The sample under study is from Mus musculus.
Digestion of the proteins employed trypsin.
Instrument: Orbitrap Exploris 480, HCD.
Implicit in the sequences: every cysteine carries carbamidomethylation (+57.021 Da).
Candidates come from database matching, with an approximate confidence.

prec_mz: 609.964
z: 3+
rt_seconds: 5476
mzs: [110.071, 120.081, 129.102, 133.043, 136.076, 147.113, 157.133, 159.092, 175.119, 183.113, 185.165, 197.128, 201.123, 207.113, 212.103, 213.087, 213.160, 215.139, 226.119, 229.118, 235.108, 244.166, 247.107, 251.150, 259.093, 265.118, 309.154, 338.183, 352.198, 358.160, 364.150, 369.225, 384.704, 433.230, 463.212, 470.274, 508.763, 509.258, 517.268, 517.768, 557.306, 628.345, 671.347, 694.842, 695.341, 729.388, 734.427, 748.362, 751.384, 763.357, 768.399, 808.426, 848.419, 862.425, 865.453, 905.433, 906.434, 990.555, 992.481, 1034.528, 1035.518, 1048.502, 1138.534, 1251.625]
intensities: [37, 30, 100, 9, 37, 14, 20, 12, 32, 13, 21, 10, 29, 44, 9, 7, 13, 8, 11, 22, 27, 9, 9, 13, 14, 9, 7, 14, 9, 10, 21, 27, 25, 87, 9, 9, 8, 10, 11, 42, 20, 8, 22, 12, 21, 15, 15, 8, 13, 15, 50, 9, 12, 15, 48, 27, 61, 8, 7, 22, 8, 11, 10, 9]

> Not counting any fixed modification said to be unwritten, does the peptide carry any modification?
No, there is none to report.

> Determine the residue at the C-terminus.
Arginine, R.

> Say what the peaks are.
175.12 y1+
369.23 y3+
470.27 y4+
557.31 y5+
671.35 y6+
768.40 y7+
384.70 y7++
865.45 y8+
433.23 y8++
235.11 b2+
364.15 b3+
352.20 y3-NH3+
848.42 y8-NH3+
207.11 a2+
309.15 internal PPN
358.16 internal EVE
120.08 Imm-F

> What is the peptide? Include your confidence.
SFEVEEIEPPNSTPPR
Confidence: 99%

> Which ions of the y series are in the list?
y1, y3, y4, y5, y6, y7 and y8.